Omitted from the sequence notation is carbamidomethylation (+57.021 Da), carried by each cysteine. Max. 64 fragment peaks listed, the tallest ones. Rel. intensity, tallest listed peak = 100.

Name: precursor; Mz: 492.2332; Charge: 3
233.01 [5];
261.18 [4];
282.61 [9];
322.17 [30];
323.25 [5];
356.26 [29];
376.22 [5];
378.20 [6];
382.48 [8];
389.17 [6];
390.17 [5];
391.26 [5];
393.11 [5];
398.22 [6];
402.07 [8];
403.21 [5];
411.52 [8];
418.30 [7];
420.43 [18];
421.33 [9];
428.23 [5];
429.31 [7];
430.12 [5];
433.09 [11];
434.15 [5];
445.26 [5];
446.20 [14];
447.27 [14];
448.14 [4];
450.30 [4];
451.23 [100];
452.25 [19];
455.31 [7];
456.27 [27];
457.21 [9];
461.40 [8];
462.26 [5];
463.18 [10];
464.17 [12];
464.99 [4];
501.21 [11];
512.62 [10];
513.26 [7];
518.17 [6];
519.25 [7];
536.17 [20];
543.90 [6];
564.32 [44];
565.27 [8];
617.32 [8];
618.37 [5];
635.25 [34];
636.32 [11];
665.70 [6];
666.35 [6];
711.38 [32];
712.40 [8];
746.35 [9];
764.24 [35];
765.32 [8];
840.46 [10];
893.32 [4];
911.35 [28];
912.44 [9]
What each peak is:
* 322.17 = y2
* 451.23 = y3
* 564.32 = y4
* 282.61 = y4++
* 711.38 = y5
* 356.26 = y5++
* 840.46 = y6
* 543.90 = y8++
* 389.17 = b4
* 536.17 = b5
* 635.25 = b6
* 764.24 = b7
* 911.35 = b8
* 456.27 = b8++
* 512.62 = b9++
* 518.17 = b5-H2O
* 893.32 = b8-H2O
* 452.25 = y3 M+1
* 565.27 = y4 M+1
* 636.32 = b6 M+1
* 712.40 = y5 M+1
* 765.32 = b7 M+1
* 912.44 = b8 M+1
Suggested sequence: GSEDFVEFLEFR (0.99)
Modified residues: none
Calculated monoisotopic mass: 1473.6776 Da
Bonds covered: 7 of 11
Measured neutral mass: 1473.678 Da
Stretches of unproven order: G1-D4, F11-R12

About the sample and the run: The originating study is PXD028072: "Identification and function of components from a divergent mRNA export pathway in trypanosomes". Sample origin: Trypanosoma cruzi Dm28c. Conditions of this sample: strain: Dm28c; genotype: wild type. Digest: trypsin. Which instrument? LTQ Orbitrap XL ETD. The fragment scans are low resolution (about ±0.5 m/z).